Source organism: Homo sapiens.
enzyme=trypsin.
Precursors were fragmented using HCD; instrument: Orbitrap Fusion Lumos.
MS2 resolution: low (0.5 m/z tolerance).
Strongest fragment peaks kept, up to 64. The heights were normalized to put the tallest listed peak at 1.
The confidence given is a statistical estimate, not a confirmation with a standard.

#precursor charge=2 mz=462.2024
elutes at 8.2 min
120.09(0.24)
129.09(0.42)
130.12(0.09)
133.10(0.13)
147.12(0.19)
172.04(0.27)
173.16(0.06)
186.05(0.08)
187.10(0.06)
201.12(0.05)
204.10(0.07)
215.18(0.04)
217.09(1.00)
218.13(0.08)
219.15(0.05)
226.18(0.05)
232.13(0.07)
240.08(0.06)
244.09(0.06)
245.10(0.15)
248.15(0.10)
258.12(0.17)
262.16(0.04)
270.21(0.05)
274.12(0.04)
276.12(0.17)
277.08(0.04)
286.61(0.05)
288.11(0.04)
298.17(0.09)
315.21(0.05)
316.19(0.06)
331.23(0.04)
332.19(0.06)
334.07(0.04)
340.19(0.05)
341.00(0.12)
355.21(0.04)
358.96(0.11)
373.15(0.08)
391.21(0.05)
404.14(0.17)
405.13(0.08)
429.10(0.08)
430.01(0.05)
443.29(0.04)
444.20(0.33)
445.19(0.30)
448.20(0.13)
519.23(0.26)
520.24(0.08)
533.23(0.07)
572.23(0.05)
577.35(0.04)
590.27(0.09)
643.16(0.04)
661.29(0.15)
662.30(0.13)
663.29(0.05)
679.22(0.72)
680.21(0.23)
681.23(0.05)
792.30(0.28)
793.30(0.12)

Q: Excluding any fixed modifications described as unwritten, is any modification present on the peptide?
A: Yes. Mods: carbamidomethylation on C3.

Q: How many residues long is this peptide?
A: Peptide length = 8 residues.

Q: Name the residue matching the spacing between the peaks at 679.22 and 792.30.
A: The match is leucine or isoleucine (L/I): gap 113.08, residue mass 113.08.

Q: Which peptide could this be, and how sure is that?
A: MLC(+57.02)AGDEK, probability 99%

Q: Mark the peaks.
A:
m/z 129.09: y1-H2O+
m/z 147.12: y1+
m/z 217.09: a2+
m/z 245.10: b2+
m/z 258.12: y2-H2O+
m/z 276.12: y2+
m/z 340.19: y6++
m/z 373.15: y3-H2O+
m/z 391.21: y3+
m/z 405.13: b3+
m/z 448.20: y4+
m/z 519.23: y5+
m/z 520.24: y5+ iso1
m/z 533.23: b5+
m/z 679.22: y6+
m/z 680.21: y6+ iso1
m/z 792.30: y7+
m/z 793.30: y7+ iso1

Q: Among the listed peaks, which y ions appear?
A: y1, y2, y3, y4, y5, y6 and y7.

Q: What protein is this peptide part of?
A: Kallikrein-6 (KLK6, Q92876), residues 180 to 187.

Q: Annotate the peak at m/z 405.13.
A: Peak m/z 405.13 -> b3+: the first 3 residues (MLC), charge 1+.